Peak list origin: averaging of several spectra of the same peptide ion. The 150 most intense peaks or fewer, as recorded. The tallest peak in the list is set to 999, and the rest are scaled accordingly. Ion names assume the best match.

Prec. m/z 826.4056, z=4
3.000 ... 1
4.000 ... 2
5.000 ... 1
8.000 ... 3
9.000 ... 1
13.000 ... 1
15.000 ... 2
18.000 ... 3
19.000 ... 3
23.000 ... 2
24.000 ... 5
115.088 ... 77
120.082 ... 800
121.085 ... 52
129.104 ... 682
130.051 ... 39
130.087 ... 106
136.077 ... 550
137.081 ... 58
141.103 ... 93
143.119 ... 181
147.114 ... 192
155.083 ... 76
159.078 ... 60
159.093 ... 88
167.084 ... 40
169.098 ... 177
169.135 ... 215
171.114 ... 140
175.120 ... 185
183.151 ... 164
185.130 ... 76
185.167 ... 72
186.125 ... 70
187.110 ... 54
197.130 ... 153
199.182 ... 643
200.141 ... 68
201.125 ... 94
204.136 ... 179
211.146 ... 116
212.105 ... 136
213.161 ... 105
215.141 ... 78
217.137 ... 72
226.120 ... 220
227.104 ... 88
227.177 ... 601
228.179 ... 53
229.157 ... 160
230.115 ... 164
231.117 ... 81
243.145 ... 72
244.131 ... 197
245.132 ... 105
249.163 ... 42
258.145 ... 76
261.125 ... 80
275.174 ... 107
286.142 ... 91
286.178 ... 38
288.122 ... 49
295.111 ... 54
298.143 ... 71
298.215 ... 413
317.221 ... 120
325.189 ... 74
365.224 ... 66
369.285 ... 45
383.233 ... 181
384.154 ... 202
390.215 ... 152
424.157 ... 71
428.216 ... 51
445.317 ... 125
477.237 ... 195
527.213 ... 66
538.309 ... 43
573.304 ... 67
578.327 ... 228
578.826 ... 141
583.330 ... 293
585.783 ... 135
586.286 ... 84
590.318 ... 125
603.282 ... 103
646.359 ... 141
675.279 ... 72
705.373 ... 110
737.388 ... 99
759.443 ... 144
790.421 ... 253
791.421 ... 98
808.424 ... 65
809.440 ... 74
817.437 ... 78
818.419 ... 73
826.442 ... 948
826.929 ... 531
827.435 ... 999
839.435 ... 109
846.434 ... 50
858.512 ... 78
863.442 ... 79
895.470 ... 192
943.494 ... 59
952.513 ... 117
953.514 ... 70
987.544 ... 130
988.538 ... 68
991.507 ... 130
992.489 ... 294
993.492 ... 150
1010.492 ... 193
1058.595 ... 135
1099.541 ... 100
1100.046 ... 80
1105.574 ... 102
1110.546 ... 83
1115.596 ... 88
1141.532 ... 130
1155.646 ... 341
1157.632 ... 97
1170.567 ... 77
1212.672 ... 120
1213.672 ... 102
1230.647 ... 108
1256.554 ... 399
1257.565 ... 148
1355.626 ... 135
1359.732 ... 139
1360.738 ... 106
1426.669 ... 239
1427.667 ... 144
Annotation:
ion	m/z
y1	147.114
y2	204.136
y3	317.221
y4	445.317
y8	858.512
y9	987.544
y10	1058.595
y11	1155.646
y11++	578.327
y13	1359.732
y20++	1099.541
b2	243.145
b3	390.215
b6	705.373
b8	863.442
b9	992.489
b10	1105.574
y1-H2O	129.104
y1-NH3	130.087
y2-H2O	186.125
y2-NH3	187.110
b2-NH3	226.120
b8-NH3	846.434
internal-TGE	288.122
internal-PAE	298.143
internal-YYG	384.154
internal-PAEND	527.213
internal-PAFTGE	603.282
immonium F	120.082
immonium Y	136.077
immonium F 13C	121.085
immonium Y 13C	137.081
y11++ 13C	578.826
y9 13C	988.538
b9 13C	993.492
y20++ 13C	1100.046
y13 13C	1360.738
Suggested sequence: NKFPAFTGELPN[Deamidated]GDQYYGFPAENDALKIGK
Match probability: 99%
Competing matches: n/a
Modified residues: deamidation on N12; Chemical formula: C152H220N36O47; Explained intensity: 32%; Bonds covered: 15 of 29; Protein match: N-methyl-L-tryptophan oxidase (solA, P40874); Protein positions: 233-262; Order not shown by the fragments: N1-K2, P4-F6, T7-G8, P11-Y17, G18-F19, N23-L26

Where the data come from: Organism of origin: Escherichia coli. MS/MS fragmentation: HCD.